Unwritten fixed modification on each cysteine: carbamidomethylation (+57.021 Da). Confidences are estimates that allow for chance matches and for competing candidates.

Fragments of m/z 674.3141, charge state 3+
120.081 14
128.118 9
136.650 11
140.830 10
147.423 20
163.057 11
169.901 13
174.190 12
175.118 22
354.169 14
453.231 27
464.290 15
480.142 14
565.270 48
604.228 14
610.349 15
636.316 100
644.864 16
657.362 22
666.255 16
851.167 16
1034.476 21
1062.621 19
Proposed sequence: (pyro)-QLEVYAAGGDPDSVAGEFGR
P(correct): 90%
Modified residues: cyclisation to pyroglutamate on the N-terminus | Molecular formula: C88H129N23O32 | Explained intensity: 51% | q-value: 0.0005 | Order not shown by the fragments: Q1-E3, Y5-D10, P11-V14, G16-G19
Peak labels:
636.316 → y6
565.270 → y5
453.231 → b4
175.118 → y1
1034.476 → y10
354.169 → b3
120.081 → immonium F

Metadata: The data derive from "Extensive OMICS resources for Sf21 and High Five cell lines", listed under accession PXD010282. Species listed for the study: Spodoptera frugiperda and Trichoplusia ni. Experimental condition: strain: High Five; material: cells; extract: tryptic peptides, high pH reversed-phase prefractionated; method: MaxQuant Andromeda peak list, HCD FTMS. The peptides come from proteins digested with trypsin. Multiply charged fragments may be listed at their singly charged m/z, since the data were charge-deconvoluted.